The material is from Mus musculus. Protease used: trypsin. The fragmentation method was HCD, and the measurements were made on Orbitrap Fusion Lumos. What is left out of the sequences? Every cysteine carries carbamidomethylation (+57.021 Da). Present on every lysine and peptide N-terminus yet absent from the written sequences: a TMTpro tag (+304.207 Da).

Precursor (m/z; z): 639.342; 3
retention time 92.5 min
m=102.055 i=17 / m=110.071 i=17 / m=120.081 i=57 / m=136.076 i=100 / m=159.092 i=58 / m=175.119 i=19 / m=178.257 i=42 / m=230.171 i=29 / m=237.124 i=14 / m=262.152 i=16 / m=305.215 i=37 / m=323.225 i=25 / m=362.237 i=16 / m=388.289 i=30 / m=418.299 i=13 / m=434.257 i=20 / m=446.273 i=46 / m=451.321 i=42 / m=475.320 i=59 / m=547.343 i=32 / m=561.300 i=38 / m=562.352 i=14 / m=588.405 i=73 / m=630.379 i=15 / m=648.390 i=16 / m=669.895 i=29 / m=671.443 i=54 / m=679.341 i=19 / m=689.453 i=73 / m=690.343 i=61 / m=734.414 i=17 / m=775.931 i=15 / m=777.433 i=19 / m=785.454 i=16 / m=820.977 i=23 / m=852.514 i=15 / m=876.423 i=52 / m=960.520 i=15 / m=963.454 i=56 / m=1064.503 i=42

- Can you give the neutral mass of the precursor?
  Subtract 1.00728 from the m/z and multiply the result by 3: 1915.004 Da.

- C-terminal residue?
  R, that is, arginine.

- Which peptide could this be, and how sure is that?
  GLLTYTSWEDALSR
Match probability: 99%
Lower-ranked matches: nothing close

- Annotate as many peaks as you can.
  102.055 -> imm E; 136.076 -> imm Y; 159.092 -> imm W; 175.119 -> y1; 262.152 -> y2; 305.215 -> tag ion; 362.237 -> b1; 446.273 -> y4; 475.320 -> b2; 561.300 -> y5; 588.405 -> b3; 671.443 -> b4-H2O; 689.453 -> b4; 690.343 -> y6; 852.514 -> b5; 876.423 -> y7; 963.454 -> y8; 1064.503 -> y9

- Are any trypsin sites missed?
  No missed cleavages.

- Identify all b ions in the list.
  b1, b2, b3, b4 and b5.

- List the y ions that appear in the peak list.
  y1, y2, y4, y5, y6, y7, y8 and y9.